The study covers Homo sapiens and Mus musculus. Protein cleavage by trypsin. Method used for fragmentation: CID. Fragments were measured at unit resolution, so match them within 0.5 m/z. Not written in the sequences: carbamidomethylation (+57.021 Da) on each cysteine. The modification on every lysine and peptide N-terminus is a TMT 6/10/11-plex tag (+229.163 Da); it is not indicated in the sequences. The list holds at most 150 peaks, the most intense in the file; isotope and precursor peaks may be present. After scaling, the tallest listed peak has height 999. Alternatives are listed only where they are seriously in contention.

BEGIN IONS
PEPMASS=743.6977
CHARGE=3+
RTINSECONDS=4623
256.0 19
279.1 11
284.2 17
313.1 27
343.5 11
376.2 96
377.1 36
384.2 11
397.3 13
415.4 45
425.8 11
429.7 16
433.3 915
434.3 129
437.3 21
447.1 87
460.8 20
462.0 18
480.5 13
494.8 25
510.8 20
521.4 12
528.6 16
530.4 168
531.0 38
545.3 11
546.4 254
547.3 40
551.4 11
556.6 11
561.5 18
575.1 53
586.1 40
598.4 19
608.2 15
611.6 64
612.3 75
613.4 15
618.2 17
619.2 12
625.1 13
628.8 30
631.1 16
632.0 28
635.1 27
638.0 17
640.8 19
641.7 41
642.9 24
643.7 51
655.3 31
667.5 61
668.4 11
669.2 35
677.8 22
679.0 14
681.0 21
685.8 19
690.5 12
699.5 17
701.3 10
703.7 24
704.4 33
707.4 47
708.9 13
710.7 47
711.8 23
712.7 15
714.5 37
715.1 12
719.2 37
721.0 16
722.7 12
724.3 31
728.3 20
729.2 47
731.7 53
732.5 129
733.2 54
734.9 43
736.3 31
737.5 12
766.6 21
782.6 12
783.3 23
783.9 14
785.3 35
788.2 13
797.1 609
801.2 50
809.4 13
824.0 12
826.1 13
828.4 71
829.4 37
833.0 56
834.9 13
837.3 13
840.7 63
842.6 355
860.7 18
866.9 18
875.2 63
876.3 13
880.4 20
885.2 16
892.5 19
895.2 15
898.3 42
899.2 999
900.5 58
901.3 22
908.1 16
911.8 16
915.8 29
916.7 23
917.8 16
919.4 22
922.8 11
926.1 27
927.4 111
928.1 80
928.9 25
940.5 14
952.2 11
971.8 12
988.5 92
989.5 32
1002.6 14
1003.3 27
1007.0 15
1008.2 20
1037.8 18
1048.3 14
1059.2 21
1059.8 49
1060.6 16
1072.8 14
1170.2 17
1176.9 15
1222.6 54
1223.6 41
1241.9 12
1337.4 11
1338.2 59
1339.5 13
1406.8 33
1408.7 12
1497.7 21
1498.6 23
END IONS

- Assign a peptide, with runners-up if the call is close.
  * M(+15.99)YGDYIAYDCWLGK 0.99

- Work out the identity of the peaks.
  376.2 y1
433.3 y2
546.4 y3
732.5 y4
447.1 y5(2+)
677.8 y9(2+)
988.5 b6
530.4 b7(2+)
1222.6 b8
1497.7 b10
842.6 b11(2+)
899.2 b12(2+)
714.5 y4-18
927.4 b13(2+) or y13(2+)
434.3 y2 13C
547.3 y3 13C
1498.6 b10 13C

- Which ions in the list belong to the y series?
  y1, y2, y3, y4, y5 and y9.

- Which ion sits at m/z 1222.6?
  Assignment for m/z 1222.6: b8, i.e. the first 8 residues (MYGDYIAY), charge 1+.